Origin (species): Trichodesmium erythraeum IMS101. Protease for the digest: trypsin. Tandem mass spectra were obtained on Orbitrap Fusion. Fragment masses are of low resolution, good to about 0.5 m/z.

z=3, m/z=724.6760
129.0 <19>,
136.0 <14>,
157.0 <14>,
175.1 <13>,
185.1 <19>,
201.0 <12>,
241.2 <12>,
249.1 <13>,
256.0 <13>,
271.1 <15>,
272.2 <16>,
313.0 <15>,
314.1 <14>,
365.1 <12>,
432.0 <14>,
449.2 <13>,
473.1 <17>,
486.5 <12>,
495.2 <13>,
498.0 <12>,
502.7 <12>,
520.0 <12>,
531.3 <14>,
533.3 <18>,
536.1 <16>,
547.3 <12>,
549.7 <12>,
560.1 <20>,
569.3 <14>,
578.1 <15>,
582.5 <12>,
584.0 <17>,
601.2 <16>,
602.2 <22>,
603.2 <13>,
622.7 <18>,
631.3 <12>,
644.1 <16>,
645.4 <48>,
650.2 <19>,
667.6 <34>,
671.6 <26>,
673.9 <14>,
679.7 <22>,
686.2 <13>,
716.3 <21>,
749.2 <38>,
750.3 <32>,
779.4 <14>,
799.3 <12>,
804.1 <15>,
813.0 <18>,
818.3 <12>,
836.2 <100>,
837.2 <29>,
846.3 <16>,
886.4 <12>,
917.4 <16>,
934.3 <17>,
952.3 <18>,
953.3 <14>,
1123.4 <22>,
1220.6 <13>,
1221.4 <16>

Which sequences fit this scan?
EKYESDSLPSSLSFESNPR
Assignment confidence: 0.99
Lower-ranked matches: none

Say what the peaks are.
y1+ 175.1
y2+ 272.2
y4+ 473.1
y5+ 602.2
y6+ 749.2
y7+ 836.2
y10+ 1123.4
y11+ 1220.6
y12++ 667.6
b8+ 952.3
y1-H2O+ 157.0
b8-H2O+ 934.3
Y immonium 136.0
y7+ iso1 837.2
b8+ iso1 953.3